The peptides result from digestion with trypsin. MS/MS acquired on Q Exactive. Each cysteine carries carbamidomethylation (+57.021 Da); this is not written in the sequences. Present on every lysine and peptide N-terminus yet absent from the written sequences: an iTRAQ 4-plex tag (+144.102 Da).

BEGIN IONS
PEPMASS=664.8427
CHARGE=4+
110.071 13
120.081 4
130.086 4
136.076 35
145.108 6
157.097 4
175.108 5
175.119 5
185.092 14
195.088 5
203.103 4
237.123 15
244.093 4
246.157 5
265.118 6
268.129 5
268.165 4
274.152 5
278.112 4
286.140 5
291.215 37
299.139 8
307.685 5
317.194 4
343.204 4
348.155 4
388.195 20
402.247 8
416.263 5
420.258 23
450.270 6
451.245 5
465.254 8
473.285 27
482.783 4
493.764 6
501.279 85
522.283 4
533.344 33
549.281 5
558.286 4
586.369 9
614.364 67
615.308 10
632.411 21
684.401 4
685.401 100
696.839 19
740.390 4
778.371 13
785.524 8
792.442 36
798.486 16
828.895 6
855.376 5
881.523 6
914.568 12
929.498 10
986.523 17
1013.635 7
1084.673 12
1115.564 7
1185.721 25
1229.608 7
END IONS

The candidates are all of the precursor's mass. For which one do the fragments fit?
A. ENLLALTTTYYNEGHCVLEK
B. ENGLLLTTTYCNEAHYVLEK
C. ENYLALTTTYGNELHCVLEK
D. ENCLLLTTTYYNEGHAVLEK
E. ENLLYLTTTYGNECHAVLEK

Answer: A, ENLLALTTTYYNEGHCVLEK. Count of matched b and y ions: 22 for A, 6 for B, 9 for C, 6 for D and 8 for E.

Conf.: 99%
Ion assignments:
b5 685.401
b3 501.279
b4 614.364
y1 291.215
y5 792.442
Y immonium 136.076
y3 533.344
a3 473.285
y2 420.258
y4 632.411
b2 388.195
y10 2+ 696.839
y7 986.523
b6 798.486
int. TY-CO 237.123
int. TT-H2O 185.092
H immonium 110.071
y11 2+ 778.371
y9 2+ 615.308
y6 929.498
a4 586.369
y6 2+ 465.254
y2-H2O 402.247
y9 1229.608
y8 1115.564
y7 2+ 493.764
whole tag 145.108
y12 2+ 828.895
b7-H2O 881.523
int. TY 265.118
int. TT-CO 175.108
y8-H2O 2+ 549.281
int. GH 195.088
a1 246.157
b1 274.152
int. TT 203.103
int. NE 244.093
y8 2+ 558.286
int. YN 278.112